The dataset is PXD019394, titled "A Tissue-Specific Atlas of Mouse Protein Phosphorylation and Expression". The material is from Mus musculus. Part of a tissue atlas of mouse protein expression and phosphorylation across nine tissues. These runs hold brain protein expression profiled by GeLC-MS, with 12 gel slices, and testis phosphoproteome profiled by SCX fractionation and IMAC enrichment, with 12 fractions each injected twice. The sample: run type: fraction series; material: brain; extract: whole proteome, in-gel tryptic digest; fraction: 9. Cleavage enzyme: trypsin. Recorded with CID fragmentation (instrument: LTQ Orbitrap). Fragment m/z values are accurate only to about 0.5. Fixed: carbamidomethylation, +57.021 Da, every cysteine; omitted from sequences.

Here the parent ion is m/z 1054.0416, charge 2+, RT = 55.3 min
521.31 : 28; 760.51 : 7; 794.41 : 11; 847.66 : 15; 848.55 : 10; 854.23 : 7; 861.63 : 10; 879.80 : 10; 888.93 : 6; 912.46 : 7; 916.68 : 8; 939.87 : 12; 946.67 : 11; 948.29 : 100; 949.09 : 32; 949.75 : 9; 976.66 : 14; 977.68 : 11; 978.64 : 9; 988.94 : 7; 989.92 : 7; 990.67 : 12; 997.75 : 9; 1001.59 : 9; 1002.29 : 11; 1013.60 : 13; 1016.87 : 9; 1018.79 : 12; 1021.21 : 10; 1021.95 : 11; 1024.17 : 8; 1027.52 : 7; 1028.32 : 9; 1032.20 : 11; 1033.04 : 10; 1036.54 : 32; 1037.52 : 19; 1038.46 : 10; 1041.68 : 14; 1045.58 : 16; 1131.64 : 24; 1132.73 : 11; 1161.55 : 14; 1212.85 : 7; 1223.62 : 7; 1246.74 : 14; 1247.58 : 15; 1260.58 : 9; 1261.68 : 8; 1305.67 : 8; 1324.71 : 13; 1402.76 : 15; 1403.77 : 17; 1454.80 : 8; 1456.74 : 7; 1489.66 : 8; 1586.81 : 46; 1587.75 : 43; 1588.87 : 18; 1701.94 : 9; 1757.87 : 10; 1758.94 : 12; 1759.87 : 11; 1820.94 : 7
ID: VIHGNPSGVDNAVSTWGGALR (99%)
Mods: none
Molecular formula: C91H143N29O29
Calculated monoisotopic mass: 2106.0606 Da
Protein match: Mevalonate kinase (Mvk, Q9R008)
Residues: 195-215
Measured neutral mass: 2106.069 Da
Order not shown by the fragments: V1-I2, G4-N5, G8-V9, N11-A12, T15-R21
Labelled peaks:
521.31 : 28 <b5>; 760.51 : 7 <y7>; 794.41 : 11 <n/a>; 847.66 : 15 <n/a>; 848.55 : 10 <n/a>; 854.23 : 7 <n/a>; 861.63 : 10 <b9>; 879.80 : 10 <n/a>; 888.93 : 6 <n/a>; 912.46 : 7 <n/a>; 916.68 : 8 <n/a>; 939.87 : 12 <n/a>; 946.67 : 11 <y9>; 948.29 : 100 <y19^2+>; 949.09 : 32 <n/a>; 949.75 : 9 <n/a>; 976.66 : 14 <b10>; 977.68 : 11 <b10 iso1>; 978.64 : 9 <n/a>; 988.94 : 7 <n/a>; 989.92 : 7 <n/a>; 990.67 : 12 <n/a>; 997.75 : 9 <n/a>; 1001.59 : 9 <n/a>; 1002.29 : 11 <n/a>; 1013.60 : 13 <n/a>; 1016.87 : 9 <n/a>; 1018.79 : 12 <n/a>; 1021.21 : 10 <n/a>; 1021.95 : 11 <n/a>; 1024.17 : 8 <n/a>; 1027.52 : 7 <n/a>; 1028.32 : 9 <n/a>; 1032.20 : 11 <n/a>; 1033.04 : 10 <n/a>; 1036.54 : 32 <n/a>; 1037.52 : 19 <n/a>; 1038.46 : 10 <n/a>; 1041.68 : 14 <n/a>; 1045.58 : 16 <n/a>; 1131.64 : 24 <y11>; 1132.73 : 11 <y11 iso1>; 1161.55 : 14 <b12>; 1212.85 : 7 <n/a>; 1223.62 : 7 <n/a>; 1246.74 : 14 <y12>; 1247.58 : 15 <n/a>; 1260.58 : 9 <b13>; 1261.68 : 8 <b13 iso1>; 1305.67 : 8 <n/a>; 1324.71 : 13 <n/a>; 1402.76 : 15 <y14>; 1403.77 : 17 <n/a>; 1454.80 : 8 <n/a>; 1456.74 : 7 <n/a>; 1489.66 : 8 <y15>; 1586.81 : 46 <y16>; 1587.75 : 43 <y16 iso1>; 1588.87 : 18 <n/a>; 1701.94 : 9 <n/a>; 1757.87 : 10 <y18>; 1758.94 : 12 <y18 iso1>; 1759.87 : 11 <n/a>; 1820.94 : 7 <n/a>